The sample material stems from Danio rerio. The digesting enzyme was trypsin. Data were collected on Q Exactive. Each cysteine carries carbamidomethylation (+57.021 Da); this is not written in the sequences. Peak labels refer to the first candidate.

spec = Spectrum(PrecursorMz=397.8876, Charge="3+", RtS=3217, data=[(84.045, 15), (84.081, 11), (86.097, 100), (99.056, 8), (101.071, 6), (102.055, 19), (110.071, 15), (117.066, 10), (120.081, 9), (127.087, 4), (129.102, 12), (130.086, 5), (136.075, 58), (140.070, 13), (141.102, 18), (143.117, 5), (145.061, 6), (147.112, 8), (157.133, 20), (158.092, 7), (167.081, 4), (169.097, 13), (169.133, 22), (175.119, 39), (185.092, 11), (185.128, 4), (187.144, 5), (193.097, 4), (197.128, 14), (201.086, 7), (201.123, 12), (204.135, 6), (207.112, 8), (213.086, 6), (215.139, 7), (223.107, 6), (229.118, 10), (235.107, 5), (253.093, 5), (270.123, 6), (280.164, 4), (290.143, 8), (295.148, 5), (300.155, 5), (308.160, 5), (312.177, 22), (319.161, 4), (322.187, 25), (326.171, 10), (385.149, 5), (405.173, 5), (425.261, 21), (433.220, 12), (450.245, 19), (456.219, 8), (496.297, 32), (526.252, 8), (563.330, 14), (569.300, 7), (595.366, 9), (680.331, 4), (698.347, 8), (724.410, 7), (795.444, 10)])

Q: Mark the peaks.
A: {"175.119": "y1 +R", "312.177": "y2 +H", "425.261": "y3 +I", "496.297": "y4 +A", "595.366": "y5 +V", "724.410": "y6 +E", "795.444": "y7 +A", "169.097": "b2 +AP", "158.092": "y1-NH3", "295.148": "y2-NH3", "141.102": "a2", "300.155": "internal-VEA", "308.160": "internal-PVE-H2O", "322.187": "internal-AIH", "326.171": "internal-PVE", "526.252": "internal-PVEAE", "84.045": "immonium E-H2O", "86.097": "immonium L/I", "102.055": "immonium E", "110.071": "immonium H"}

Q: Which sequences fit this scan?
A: APVEAEVAIHR
Chance of being right: 0.99
Alternative assignments: none close

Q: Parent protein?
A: Small ribosomal subunit protein uS10 (rps20, Q6P6E7), residues 9 to 19.